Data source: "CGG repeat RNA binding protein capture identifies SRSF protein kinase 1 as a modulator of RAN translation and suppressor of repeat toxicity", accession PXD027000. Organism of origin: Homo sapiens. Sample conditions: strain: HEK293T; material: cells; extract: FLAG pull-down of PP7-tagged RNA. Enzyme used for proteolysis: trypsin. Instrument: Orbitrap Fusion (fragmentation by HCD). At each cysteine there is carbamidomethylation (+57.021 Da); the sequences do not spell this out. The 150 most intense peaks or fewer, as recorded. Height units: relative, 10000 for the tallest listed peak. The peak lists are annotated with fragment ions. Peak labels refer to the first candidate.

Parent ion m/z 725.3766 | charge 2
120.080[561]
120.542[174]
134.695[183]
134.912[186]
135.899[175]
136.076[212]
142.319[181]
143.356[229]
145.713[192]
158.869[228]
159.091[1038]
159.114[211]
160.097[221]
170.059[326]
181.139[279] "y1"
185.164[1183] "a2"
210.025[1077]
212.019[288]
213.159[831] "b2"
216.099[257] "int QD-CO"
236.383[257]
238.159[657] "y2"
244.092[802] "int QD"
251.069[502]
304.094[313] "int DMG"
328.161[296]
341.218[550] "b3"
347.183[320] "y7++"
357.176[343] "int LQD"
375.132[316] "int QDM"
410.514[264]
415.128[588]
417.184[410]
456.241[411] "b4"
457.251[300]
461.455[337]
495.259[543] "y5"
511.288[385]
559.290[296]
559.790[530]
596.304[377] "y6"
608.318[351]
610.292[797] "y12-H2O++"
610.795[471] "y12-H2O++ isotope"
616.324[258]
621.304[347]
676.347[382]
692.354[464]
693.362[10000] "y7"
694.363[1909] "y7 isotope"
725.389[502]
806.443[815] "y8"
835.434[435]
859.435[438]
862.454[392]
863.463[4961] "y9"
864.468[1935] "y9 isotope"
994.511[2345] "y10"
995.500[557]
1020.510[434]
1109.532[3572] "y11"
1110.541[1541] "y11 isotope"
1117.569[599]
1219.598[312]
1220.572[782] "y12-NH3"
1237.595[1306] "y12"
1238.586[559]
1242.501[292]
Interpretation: VLQDMGLPTGAEGR(+6)
Estimated probability: 99%
Modifications: a heavy SILAC label on R14; Theoretical neutral mass: 1448.7389 Da; Matched intensity: 70%; Backbone bonds with an ion: 10 of 13; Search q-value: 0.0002; Protein match: Interleukin enhancer-binding factor 3 (ILF3, Q12906); Neutral mass: 1448.739 Da